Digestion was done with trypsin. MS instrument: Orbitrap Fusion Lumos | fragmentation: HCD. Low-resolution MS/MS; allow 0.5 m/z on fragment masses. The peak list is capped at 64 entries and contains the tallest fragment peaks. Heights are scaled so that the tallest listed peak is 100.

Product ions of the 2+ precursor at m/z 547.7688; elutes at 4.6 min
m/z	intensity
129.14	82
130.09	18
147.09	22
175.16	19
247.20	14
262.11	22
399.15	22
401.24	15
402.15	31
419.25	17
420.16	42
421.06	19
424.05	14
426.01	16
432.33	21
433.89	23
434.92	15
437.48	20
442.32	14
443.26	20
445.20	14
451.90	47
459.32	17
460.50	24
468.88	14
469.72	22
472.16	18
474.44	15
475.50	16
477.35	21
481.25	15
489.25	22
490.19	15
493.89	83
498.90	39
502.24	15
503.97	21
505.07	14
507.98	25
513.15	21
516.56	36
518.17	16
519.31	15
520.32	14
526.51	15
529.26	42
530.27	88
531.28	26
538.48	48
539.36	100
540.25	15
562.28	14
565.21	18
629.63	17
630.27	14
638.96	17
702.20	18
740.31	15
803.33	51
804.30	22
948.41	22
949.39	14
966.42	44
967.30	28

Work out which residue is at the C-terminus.
The residue is lysine (K).

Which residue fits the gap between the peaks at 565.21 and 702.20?
Measured gap 136.99 versus residue mass 137.06: a match to histidine (H).

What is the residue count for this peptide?
Residues: 9.

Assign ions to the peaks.
| m/z | ion |
|---|---|
| 129.14 | y1-H2O |
| 147.09 | y1 |
| 262.11 | y2 |
| 402.15 | y7++ |
| 530.27 | b4 |
| 531.28 | b4 13C |
| 538.48 | prec-H2O++ |
| 565.21 | y5 |
| 702.20 | y6 |
| 803.33 | y7 |
| 804.30 | y7 13C |
| 948.41 | b8 |
| 966.42 | y8 |
| 967.30 | y8 13C |

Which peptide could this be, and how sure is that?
{"KYTHLSCDK": "near certain"}